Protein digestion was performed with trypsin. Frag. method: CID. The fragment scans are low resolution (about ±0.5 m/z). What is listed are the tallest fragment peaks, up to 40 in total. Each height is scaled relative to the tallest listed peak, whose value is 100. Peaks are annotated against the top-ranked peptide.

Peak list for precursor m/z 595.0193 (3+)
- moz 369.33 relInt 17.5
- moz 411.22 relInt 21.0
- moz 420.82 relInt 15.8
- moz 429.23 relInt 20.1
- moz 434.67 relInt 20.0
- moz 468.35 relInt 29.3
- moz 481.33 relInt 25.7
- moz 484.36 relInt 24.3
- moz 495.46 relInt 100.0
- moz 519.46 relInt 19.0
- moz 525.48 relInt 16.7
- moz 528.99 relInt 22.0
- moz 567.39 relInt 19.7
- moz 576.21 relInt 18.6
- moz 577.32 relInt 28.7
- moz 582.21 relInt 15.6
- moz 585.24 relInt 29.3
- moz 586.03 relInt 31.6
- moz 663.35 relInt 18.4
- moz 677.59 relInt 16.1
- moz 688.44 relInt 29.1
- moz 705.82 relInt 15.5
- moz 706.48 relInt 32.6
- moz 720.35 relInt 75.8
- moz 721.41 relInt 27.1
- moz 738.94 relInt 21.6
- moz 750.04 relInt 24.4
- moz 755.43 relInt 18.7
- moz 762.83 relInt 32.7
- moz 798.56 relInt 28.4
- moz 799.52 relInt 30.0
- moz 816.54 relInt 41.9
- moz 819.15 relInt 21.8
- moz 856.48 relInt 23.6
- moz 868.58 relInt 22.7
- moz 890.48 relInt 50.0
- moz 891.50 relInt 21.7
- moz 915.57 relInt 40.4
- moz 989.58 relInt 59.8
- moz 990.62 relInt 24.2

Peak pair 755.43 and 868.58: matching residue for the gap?
The interval measures 113.15 and matches leucine or isoleucine (L/I), residue mass 113.08.

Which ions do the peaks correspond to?
688.44: y6
816.54: y7 +Q
915.57: y8 +V
750.04: y13²⁺
856.48: y15²⁺ +NV
755.43: b7
868.58: b8 +I
434.67: b8²⁺
484.36: b9²⁺ +V
762.83: b14²⁺
819.15: b15²⁺ +L
798.56: y7-H2O
799.52: y14²⁺ or y7-NH3

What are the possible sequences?
ANVSRQVIVQDISLLK
Probability correct: 99%

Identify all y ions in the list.
y6, y7, y8, y13 and y15.

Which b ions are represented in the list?
b7, b8, b9, b14 and b15.

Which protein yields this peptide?
Transcription repressor NadR (nadR, P39667), residues 36 to 51.

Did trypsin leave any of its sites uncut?
Count: 1. Location: after R5.